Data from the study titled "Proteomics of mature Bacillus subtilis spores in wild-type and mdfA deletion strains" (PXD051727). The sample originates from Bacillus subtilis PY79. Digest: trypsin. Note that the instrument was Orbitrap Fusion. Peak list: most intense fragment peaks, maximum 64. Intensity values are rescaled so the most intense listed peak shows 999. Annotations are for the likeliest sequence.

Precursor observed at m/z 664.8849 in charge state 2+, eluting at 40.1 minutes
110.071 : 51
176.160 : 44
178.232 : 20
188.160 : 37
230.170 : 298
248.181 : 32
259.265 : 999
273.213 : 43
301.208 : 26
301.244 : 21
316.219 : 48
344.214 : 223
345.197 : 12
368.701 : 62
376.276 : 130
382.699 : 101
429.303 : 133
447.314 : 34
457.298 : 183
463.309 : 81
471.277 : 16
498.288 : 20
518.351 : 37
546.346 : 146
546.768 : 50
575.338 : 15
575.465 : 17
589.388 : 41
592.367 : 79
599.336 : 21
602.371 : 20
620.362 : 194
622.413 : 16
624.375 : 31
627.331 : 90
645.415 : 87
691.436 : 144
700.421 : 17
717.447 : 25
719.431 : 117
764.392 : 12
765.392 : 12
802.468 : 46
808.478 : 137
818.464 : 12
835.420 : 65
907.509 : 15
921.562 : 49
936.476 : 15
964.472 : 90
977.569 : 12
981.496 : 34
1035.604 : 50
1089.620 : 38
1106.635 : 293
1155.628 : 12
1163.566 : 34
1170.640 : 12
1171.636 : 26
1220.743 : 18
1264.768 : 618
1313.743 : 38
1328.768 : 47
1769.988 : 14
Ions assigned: y1 (376.276), y2 (463.309), b1 (344.214), b2 (457.298), b3 (620.362), b4 (719.431), y3-CH4SO (546.346), y4-CH4SO (645.415), y5-CH4SO (808.478), y6-CH4SO (921.562), b5-CH4SO (802.468), b6-NH3 (936.476), a1 (316.219), a2 (429.303), a3 (592.367), a4 (691.436), p (1328.768), tag ion (230.170)
Potential peptides: {"[TMT6plex]-NIYVM[Oxidation]SK[TMT6plex]": "99%"}
Molecular formula: C54[13C]8H103N11[15N]2O16S; Calculated mass: 1327.7576 Da; Precursor error: -1.7 ppm; Share of listed intensity explained: 39%; Bond coverage: 6 of 6; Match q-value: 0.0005; Protein match: Glutamine synthetase (glnA, P12425); Location: 371-377; Neutral mass: 1327.755 Da; Stretches of unproven order: none